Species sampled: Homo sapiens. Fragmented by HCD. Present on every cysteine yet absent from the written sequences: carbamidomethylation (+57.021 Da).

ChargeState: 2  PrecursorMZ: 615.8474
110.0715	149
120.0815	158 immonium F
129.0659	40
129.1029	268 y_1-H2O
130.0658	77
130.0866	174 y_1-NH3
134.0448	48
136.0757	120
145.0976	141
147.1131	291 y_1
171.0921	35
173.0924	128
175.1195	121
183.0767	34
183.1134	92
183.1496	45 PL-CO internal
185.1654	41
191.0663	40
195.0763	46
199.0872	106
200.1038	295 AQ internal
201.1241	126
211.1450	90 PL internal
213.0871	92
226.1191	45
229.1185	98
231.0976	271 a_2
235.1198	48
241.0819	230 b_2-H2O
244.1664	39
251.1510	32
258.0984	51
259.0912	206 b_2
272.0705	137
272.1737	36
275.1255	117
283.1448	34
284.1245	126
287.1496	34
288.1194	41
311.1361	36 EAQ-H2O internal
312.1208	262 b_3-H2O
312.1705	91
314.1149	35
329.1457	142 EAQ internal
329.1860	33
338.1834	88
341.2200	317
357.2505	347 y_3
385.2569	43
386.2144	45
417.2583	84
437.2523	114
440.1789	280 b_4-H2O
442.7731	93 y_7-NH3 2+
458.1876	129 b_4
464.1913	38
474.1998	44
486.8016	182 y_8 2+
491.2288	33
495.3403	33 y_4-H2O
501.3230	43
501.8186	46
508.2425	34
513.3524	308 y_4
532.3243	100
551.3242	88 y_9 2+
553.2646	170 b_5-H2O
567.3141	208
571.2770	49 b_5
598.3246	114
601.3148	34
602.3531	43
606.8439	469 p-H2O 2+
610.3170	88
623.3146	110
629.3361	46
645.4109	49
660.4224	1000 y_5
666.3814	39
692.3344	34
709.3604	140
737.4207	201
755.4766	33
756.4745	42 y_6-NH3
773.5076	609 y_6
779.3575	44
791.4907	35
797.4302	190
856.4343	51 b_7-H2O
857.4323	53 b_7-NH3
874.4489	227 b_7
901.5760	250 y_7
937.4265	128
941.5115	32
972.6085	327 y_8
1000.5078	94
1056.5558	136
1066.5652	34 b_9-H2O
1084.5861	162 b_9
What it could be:
#1 EEAQIFRPLK, probability 0.99
Modified residues: none
Chemical formula: C56H91N15O16
Share of listed intensity explained: 58%
Backbone bonds with an ion: 8 of 9
Taxon: Homo sapiens
Neutral mass: 1229.680 Da
Stretches of unproven order: P8-L9